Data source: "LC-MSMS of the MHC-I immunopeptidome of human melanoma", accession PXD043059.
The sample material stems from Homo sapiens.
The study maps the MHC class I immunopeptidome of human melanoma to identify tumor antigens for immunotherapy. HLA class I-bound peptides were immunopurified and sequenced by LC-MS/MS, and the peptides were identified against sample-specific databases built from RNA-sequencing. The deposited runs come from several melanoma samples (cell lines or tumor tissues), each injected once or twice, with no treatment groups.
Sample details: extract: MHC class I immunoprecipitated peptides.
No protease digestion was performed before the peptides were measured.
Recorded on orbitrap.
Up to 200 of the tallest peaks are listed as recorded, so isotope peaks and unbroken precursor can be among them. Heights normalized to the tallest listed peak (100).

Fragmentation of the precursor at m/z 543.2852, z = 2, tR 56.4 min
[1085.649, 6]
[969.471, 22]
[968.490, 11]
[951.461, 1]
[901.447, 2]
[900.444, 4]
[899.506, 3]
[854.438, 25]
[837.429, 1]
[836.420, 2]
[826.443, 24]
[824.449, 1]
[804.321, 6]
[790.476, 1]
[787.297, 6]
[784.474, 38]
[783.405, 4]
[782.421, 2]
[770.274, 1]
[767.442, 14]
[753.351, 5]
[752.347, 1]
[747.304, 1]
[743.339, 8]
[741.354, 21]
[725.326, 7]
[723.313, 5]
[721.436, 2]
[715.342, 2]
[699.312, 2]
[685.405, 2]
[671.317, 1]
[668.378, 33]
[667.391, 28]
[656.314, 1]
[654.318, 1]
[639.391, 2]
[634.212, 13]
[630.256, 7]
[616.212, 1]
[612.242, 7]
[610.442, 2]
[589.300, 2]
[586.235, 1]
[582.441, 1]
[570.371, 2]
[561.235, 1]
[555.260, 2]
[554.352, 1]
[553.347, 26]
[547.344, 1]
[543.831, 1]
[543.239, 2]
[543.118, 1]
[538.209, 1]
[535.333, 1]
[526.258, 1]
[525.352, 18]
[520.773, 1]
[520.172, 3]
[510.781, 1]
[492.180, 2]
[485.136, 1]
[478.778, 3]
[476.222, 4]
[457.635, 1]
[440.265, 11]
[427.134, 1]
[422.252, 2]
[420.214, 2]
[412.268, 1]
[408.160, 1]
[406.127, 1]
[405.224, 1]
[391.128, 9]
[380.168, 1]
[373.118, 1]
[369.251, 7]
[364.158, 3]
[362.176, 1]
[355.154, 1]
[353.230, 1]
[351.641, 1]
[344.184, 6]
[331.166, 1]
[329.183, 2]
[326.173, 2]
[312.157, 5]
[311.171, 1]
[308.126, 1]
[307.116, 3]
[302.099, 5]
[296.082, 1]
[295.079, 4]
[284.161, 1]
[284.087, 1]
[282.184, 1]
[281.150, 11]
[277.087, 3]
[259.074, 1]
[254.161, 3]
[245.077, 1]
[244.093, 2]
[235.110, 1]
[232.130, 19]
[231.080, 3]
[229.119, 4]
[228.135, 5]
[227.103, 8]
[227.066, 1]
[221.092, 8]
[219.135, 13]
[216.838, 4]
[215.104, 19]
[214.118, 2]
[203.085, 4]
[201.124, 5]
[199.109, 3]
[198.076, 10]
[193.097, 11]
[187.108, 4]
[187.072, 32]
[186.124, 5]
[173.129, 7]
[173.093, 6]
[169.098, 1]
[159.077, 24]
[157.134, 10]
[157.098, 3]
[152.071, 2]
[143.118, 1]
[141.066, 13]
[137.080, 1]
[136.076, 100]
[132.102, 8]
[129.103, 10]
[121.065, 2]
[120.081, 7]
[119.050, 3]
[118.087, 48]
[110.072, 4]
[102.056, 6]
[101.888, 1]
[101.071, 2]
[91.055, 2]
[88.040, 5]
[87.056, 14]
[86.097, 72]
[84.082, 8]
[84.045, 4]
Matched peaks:
y1 +V 118.087
y2 +N 232.130
y7 784.474
y8 +D 899.506
b2 +GE 187.072
b3 +D 302.099
b5 +PR 555.260
b6 +V 654.318
b7 +S 741.354
b8 +I 854.438
b9 +N 968.490
y2-H2O 214.118
y2-NH3 215.104
y7-NH3 767.442
b3-H2O 284.087
b7-H2O++ 362.176
b8-H2O 836.420
b9-NH3 951.461
b9-NH3++ 476.222
a2 159.077
a8 826.443
internal PRV 353.230
internal PRVS 440.265
internal PRVSI 553.347
internal PRVSIN 667.391
imm. E-H2O 84.045
imm. L/I 86.097
imm. N 87.056
imm. D 88.040
imm. E 102.056
internal PRVSI iso1 554.352
b8-H2O iso1 837.429
Candidate: GEDPRVSINV
Assignment confidence: 99%
Mods: none; Elemental formula: C45H76N14O17; Precursor error: +4.2 ppm; Share of listed intensity explained: 45%; Bonds covered: 7 of 9; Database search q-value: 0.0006; Protein match: HMG domain-containing protein 3 (HMGXB3, Q12766); Protein positions: 830-839; Species: Homo sapiens; Stretches of unproven order: G1-E2, P4-R5
Probably co-isolated: NEM(ox)ENLGYV (2+), giving b2 244.093, y2 281.150, b3 391.128, b4 520.172, b5 634.212, b6 747.304, b7 804.321